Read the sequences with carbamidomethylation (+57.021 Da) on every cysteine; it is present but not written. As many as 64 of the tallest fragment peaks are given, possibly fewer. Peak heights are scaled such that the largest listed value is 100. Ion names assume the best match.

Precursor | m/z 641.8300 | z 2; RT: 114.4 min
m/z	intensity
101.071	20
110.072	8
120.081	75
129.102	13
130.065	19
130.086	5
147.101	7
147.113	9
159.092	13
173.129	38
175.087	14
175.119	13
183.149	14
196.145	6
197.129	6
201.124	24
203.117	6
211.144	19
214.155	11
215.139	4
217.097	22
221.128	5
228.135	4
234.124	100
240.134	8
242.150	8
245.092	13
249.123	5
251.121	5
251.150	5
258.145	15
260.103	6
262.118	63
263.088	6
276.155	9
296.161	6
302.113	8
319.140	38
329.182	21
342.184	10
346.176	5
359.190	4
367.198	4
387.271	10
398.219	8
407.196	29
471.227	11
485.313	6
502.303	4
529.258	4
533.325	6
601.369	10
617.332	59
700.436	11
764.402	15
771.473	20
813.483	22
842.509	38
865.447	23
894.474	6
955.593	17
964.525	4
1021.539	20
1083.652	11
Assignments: 120.081: immonium F; 129.102: y1-18; 130.086: y1-17; 147.113: y1; 173.129: int. VT-28; 183.149: int. PI-28; 201.124: int. VT; 211.144: int. PI; 221.128: int. TF-28; 234.124: a2; 245.092: b2-17; 249.123: int. TF; 258.145: y2-18; 262.118: b2; 276.155: y2; 302.113: b3-17; 319.140: b3; 342.184: int. PIM; 346.176: int. TFP; 407.196: y3; 471.227: int. PIME; 617.332: y5; 764.402: y6; 865.447: y7; 964.525: y8; 1021.539: y9
Best match: NFGVTFPIMEK
How sure: 99%
Modified residues: none
Formula: C60H91N13O16S
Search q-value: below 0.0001
Source protein: Glutathione peroxidase-like peroxiredoxin GPX5 (GPX5, O22448)
Residues whose order the peaks leave open: N1-F2, P7-I8

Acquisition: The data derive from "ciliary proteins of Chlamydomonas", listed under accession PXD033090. Source organism: Chlamydomonas reinhardtii. Experimental condition: strain: 21gr (CC-1690, mt+); genotype: wild type; material: cilia. Digestion protease: trypsin. Setup: Q Exactive HF, HCD.